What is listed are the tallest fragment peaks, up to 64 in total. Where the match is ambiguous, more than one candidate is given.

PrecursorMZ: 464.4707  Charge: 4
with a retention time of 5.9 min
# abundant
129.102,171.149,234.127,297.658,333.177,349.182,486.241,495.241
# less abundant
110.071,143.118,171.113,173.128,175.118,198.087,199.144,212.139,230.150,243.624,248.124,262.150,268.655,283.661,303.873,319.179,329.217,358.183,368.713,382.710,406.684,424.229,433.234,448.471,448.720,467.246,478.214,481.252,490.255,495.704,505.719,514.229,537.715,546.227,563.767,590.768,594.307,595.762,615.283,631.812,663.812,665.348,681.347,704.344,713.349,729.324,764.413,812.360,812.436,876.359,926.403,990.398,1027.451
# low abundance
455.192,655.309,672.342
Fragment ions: 175.118 -> y1 +R | 262.150 -> y2 +S | 349.182 -> y3 +S | 486.241 -> y4 +H | 243.624 -> y4^2 | 615.283 -> y5 +E | 729.324 -> y6 +N | 876.359 -> y7 +M(ox) | 990.398 -> y8 +N | 495.704 -> y8^2 | 546.227 -> y9^2 +T | 595.762 -> y10^2 +V | 358.183 -> b3 +SNR | 495.241 -> b4 +H | 248.124 -> b4^2 | 594.307 -> b5 +V | 297.658 -> b5^2 | 665.348 -> b6 +A | 333.177 -> b6^2 | 764.413 -> b7 +V | 382.710 -> b7^2 | 433.234 -> b8^2 +T | 490.255 -> b9^2 +N | 563.767 -> b10^2 +M(ox) | 812.360 -> y7-CH4SO | 926.403 -> y8-CH4SO | 1027.451 -> y9-CH4SO | 514.229 -> y9-CH4SO^2 | 537.715 -> y9-NH3^2 | 478.214 -> b4-NH3 | 424.229 -> b8-H2O^2 | 481.252 -> b9-H2O^2 | 467.246 -> a4 | 448.471 -> parent-CH4SO^4 | 143.118 -> internal-VA-CO | 171.113 -> internal-VA | 110.071 -> imm. H | 448.720 -> parent-CH4SO^4 13C
Matches:
#1 SNRHVAVTNM(ox)NEHSSR (prob. 0.99)
Mods: oxidation on M10 | Chemical formula: C72H119N29O27S | Precursor error: -0.8 ppm | Share of listed intensity explained: 62%

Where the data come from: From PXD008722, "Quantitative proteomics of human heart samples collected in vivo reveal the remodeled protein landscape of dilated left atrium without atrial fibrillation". Species of origin: Homo sapiens. Experimental condition: material: right atrium biopsy; clinical group: mitral valve regurgitation; fraction: 12. Protease: trypsin. Which instrument and fragmentation? Q Exactive and HCD.